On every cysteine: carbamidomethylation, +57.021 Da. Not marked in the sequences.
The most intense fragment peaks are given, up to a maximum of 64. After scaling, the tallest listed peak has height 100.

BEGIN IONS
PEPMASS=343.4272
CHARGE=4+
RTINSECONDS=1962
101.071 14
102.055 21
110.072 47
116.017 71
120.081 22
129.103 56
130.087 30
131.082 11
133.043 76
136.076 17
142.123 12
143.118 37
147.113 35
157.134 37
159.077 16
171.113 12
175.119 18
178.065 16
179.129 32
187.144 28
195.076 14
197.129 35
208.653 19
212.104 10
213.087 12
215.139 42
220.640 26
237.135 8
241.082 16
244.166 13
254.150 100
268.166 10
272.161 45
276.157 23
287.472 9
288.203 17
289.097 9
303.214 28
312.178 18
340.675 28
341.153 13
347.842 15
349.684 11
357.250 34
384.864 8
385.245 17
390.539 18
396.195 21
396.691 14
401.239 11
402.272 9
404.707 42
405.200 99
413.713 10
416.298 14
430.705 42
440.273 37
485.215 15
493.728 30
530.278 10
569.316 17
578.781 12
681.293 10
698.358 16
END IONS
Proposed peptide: ITGLCQEEHRK
Match probability: 0.99
Calculated monoisotopic mass: 1369.6772 Da
Precursor mass error: +1.8 ppm
Intensity explained: 66%
Cleavages seen: 9 of 10
Protein's organism: Homo sapiens
Marked peaks: y1+ at 147.113 | y2+ at 303.214 | y3+ at 440.273 | y3++ at 220.640 | y4+ at 569.316 | y5+ at 698.358 | y5++ at 349.684 | y6++ at 413.713 | y7++ at 493.728 | y9++ at 578.781 | b2+ at 215.139 | b3+ at 272.161 | b4+ at 385.245 | y1-H2O+ at 129.103 | y1-NH3+ at 130.087 | y4-H2O++ at 276.157 | y5-H2O++ at 340.675 | y6-H2O++ at 404.707 | y6-NH3++ at 405.200 | y7-NH3++ at 485.215 | b2-H2O+ at 197.129 | b3-H2O+ at 254.150 | a2+ at 187.144 | a3+ at 244.166 | a4+ at 357.250 | internal TG-CO at 131.082 | internal GL-CO at 143.118 | internal TG at 159.077 | internal GL at 171.113 | internal CQ at 289.097 | immonium Q at 101.071 | immonium E at 102.055 | immonium H at 110.072 | immonium C(cam) at 133.043

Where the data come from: Sample origin: Homo sapiens. Sample conditions: material: colorectal tissue, microdissected cells (FFPE); clinical group: adenoma. Proteins were subjected to digestion with trypsin. Precursor fragmentation: HCD.